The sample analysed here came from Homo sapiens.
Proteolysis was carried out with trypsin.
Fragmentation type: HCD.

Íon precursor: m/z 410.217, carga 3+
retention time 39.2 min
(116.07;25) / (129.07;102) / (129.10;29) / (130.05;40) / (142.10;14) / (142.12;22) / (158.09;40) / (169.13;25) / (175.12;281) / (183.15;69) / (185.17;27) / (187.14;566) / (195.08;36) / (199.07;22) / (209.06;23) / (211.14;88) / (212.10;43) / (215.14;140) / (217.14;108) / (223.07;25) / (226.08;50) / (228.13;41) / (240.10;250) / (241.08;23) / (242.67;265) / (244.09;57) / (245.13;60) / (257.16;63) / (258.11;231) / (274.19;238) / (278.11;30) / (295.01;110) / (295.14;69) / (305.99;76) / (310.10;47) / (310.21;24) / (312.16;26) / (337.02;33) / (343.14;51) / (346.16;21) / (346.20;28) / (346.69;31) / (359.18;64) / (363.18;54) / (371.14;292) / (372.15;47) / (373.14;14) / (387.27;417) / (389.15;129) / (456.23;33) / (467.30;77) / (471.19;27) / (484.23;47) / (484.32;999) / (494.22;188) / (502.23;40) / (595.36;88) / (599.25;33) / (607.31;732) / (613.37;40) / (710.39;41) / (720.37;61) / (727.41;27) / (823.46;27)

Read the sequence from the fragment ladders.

Converting the precursor at m/z 410.217 (3+) to neutral mass gives 1227.629 Da.

y series, C-terminal residue first, counted from water plus a proton (19.018):
y1 175.12: +156.10 = R
y2 274.19: +99.07 = V
y3 387.27: +113.08 = L/I
y4 484.32: +97.05 = P
y5 613.37: +129.05 = E
y6 727.41: +114.04 = N
The gap from the last y ion to the whole peptide (MH+) is 501.23, which corresponds to an unread stretch

b ladder, starting at 1.007 for a proton, read from the N-terminus:
b2 258.11: +257.10 = a gap that could be A + W, or C(+57.02) + P, or E + Q
b3 389.15: +131.04 = M
b4 502.23: +113.08 = L/I

From these steps alone: (257.10 Da)MLNEPLVR. I and L are not distinguished.

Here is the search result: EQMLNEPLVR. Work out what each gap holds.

- EQ: calculated 257.101, observed 257.10
The peptide's calculated mass is 1227.628 Da.

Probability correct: 99%
Peaks accounted for: 158.09: y1-NH3, 175.12: y1, 183.15: int PL-CO, 211.14: int PL, 217.14: int ML-CO, 226.08: int NE-H2O, 228.13: int LN, 240.10: b2-H2O, 241.08: b2-NH3, 242.67: y4^2+, 244.09: int NE, 245.13: int ML, 257.16: y2-NH3, 258.11: b2, 274.19: y2, 310.21: int PLV, 359.18: int MLN, 371.14: b3-H2O, 387.27: y3, 389.15: b3, 467.30: y4-NH3, 484.23: b4-H2O, 484.32: y4, 502.23: b4, 595.36: y5-H2O, 599.25: b5-NH3, 613.37: y5, 710.39: y6-NH3, 727.41: y6, 823.46: y7-NH3